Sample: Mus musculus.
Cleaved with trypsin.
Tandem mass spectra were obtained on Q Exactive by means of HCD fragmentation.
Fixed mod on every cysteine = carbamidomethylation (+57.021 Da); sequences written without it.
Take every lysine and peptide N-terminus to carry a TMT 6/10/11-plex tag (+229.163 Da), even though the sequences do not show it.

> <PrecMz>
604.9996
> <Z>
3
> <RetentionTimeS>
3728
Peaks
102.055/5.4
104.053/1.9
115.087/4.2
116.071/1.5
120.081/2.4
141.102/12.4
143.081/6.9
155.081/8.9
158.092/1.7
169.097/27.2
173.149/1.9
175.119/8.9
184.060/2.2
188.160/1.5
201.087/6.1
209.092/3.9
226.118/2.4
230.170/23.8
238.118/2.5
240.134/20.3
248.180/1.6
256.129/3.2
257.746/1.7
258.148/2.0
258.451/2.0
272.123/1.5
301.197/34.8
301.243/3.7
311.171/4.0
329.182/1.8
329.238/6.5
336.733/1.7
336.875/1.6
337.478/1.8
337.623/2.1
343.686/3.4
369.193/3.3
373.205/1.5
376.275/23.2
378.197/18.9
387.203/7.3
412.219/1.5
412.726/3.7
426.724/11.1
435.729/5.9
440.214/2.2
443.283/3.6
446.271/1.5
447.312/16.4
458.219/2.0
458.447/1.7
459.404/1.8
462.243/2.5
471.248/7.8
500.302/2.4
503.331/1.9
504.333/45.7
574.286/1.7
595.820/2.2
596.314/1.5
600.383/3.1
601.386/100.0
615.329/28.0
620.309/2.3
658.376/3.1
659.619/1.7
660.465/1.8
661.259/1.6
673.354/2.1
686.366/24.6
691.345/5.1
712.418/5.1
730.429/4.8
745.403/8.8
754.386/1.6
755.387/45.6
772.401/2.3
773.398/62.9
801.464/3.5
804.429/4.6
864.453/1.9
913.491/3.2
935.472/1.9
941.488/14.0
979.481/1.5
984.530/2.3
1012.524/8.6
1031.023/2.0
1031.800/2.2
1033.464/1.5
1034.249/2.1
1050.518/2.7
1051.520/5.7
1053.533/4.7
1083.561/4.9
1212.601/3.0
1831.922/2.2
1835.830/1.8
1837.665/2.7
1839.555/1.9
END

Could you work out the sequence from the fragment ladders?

The precursor ion at m/z 604.9996 carries charge 3+, so its neutral mass is 1811.977 Da.

y ladder (C-terminus first), start = water + proton (19.018):
y1 376.275: +357.257 = K(+229.16)
y2 447.312: +71.037 = A
y3 504.333: +57.021 = G
y4 601.386: +97.053 = P
y5 730.429: +129.043 = E
y6 801.464: +71.035 = A
From: last y ion; to: whole peptide (MH+); difference: 1011.52 = residues left unassigned

b fragments, read from the N-terminus, starting with one proton (1.007):
b1 329.238: +328.231 = V with the terminal +229.16
b2 443.283: +114.045 = N
b3 500.302: +57.019 = G
b4 615.329: +115.027 = D
b5 686.366: +71.037 = A
b6 773.398: +87.032 = S
b8 941.488: +168.090 = a gap, perhaps A + P
b9 1012.524: +71.036 = A
b10 1083.561: +71.037 = A
b11 1212.601: +129.040 = E

Result: VNGDAS<168.090>AAEPGAK, incomplete where a mass is shown.

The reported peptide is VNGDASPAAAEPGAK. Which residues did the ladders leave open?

PA accounts for the 168.090 gap (calc. 168.090).
The peptide's calculated mass is 1811.978 Da.

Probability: 0.99
Matched peaks: 102.055: immonium E, 115.087: internal AA-CO, 141.102: internal PA-CO, 143.081: internal AA, 155.081: internal PG, 169.097: internal PA, 201.087: internal AE, 226.118: internal PGA, 230.170: tag ion, 238.118: internal ASP-H2O, 240.134: internal PAA, 256.129: internal ASP, 272.123: internal AAE, 301.197: y4²⁺, 301.243: a1, 311.171: internal PAAA, 329.238: b1, 376.275: y1, 440.214: internal PAAAE, 443.283: b2, 447.312: y2, 500.302: b3, 504.333: y3, 601.386: y4, 615.329: b4, 658.376: a5, 686.366: b5, 712.418: y5-H2O, 730.429: y5, 745.403: a6, 755.387: b6-H2O, 773.398: b6, 801.464: y6, 913.491: a8, 941.488: b8, 984.530: a9, 1012.524: b9, 1083.561: b10, 1212.601: b11